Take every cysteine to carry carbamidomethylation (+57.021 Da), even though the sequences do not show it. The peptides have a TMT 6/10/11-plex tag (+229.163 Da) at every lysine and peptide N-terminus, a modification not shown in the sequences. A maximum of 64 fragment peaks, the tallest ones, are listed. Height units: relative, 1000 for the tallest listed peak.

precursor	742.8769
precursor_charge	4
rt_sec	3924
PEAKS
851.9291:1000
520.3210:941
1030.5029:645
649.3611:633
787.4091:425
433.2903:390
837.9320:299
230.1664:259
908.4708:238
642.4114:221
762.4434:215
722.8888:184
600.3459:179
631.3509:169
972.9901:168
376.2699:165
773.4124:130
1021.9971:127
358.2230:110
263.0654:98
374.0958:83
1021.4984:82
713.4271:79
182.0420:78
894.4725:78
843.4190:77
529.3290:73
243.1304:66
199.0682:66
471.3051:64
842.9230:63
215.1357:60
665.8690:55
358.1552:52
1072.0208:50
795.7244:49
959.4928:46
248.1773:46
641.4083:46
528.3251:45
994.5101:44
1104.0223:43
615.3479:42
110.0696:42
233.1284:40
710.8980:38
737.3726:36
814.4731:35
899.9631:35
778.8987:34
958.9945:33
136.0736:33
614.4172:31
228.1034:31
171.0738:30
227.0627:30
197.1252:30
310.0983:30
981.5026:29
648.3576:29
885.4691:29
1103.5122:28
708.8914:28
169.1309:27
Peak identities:
197.1252	int(IT-H2O)
215.1357	int(IT)
230.1664	whole tag
243.1304	int(LE)
263.0654	int(DM(+15.99))
358.1552	int(LED)
358.2230	b1+
376.2699	y1+
433.2903	y2+
471.3051	b2+
520.3210	y3+
600.3459	b3+
615.3479	b9++
631.3509	y4-H2O+
649.3611	y4+
665.8690	b10++
713.4271	b4+
722.8888	b11++
762.4434	y5+
778.8987	b12-NH3++
787.4091	b12++
814.4731	b5+
842.9230	b13-H2O++
843.4190	b13-NH3++
851.9291	b13++
899.9631	b14-NH3++
908.4708	b14++
972.9901	b15++
1021.4984	b16-H2O++
1021.9971	b16-NH3++
1030.5029	b16++
1104.0223	b17++
Suggested sequence: QLEITGRTTTNEELEDM(+15.99)LESGK, probability 0.99
Precursor error: -11.0 ppm
Source protein: Syntaxin-1B (Stx1b, P61264)
Protein's organism: Mus musculus
Residues whose order the peaks leave open: G6-T9

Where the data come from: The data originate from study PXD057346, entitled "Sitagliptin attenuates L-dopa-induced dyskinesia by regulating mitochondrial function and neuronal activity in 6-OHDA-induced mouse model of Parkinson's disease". The biological source of the sample is Mus musculus. Conditions of this sample: run type: fraction series; material: striatum; mixed conditions: vehicle + L-dopa and sitagliptin + L-dopa; fraction: fraction 05. The peptides come from proteins digested with trypsin. The fragmentation method was HCD, and the measurements were made on Orbitrap Exploris 240.